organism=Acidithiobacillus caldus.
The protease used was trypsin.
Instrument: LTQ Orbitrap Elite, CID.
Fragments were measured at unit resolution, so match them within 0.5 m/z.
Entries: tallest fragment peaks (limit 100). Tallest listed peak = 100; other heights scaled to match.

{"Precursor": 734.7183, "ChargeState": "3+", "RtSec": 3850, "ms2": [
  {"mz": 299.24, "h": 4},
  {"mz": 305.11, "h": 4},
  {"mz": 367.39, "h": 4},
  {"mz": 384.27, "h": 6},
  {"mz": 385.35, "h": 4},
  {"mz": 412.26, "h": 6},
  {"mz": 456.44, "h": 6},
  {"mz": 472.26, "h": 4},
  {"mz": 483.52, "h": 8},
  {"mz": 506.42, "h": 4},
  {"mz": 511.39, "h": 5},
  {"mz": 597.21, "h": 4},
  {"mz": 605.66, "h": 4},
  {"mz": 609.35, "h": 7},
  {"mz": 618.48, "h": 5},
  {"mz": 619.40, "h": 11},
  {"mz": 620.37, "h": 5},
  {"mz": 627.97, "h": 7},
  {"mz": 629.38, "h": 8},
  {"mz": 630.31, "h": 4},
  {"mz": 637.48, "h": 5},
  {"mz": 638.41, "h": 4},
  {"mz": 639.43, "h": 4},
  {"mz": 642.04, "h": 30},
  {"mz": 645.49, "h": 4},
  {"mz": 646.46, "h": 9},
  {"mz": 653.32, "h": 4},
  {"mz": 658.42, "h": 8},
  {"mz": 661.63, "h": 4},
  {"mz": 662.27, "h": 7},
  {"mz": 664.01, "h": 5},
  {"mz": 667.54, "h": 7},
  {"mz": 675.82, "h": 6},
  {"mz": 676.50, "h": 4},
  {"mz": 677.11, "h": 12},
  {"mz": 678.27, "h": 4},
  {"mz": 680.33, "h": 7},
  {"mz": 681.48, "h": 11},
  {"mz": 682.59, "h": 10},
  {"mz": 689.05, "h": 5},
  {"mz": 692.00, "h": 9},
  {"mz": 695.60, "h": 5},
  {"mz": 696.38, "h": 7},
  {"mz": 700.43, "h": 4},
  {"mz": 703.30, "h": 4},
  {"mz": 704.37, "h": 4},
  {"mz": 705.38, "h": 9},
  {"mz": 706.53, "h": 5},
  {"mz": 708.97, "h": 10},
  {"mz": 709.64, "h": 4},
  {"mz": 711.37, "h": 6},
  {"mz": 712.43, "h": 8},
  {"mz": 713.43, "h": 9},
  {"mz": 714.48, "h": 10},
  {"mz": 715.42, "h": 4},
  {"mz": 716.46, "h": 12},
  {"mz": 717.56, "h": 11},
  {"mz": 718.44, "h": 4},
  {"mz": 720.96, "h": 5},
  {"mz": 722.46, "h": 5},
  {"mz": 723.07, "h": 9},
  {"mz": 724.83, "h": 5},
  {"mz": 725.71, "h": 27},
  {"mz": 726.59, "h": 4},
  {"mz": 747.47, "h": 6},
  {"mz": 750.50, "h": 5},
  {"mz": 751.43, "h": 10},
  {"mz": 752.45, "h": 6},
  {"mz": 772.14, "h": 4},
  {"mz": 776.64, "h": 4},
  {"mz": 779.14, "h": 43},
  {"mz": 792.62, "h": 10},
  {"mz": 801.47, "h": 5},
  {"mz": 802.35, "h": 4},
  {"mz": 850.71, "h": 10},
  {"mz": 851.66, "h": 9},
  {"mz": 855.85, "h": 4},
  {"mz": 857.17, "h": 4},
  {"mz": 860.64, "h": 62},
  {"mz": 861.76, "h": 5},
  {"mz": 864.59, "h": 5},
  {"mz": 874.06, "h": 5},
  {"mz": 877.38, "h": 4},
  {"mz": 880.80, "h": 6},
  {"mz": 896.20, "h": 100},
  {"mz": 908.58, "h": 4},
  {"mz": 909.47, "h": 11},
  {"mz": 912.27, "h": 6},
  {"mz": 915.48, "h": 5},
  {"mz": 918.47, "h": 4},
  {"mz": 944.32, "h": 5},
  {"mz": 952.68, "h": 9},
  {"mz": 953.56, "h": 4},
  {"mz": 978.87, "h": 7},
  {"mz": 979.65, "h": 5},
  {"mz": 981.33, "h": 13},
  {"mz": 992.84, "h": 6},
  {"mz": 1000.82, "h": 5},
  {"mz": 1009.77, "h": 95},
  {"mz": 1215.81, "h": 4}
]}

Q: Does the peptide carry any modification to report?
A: No, none to report.

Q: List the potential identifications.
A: ALGGLAYGFHPLEEGAYAPLR
Reliability: confident, 99%

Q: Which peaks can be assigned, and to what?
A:
ion	m/z
y16++	896.20
y19++	1009.77
y15++	860.64
y14++	779.14
y18++	981.33
y12++	677.11
y5+	619.40
b18++	909.47
b16++	792.62
b9+	850.71
b7+	646.46
y17++	952.68
b6+	483.52
y7+	747.47
b5+	412.26
y4+	456.44
y5+ iso1	620.37
y11+	1215.81
b4+	299.24

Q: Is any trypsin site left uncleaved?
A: Missed sites: 0.

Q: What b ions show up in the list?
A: b4, b5, b6, b7, b9, b16 and b18.

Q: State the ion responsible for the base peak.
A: mz=896.20; ion=y16++; description=the last 16 residues (AYGFHPLEEGAYAPLR), charge 2+

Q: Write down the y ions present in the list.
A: y4, y5, y7, y11, y12, y14, y15, y16, y17, y18 and y19.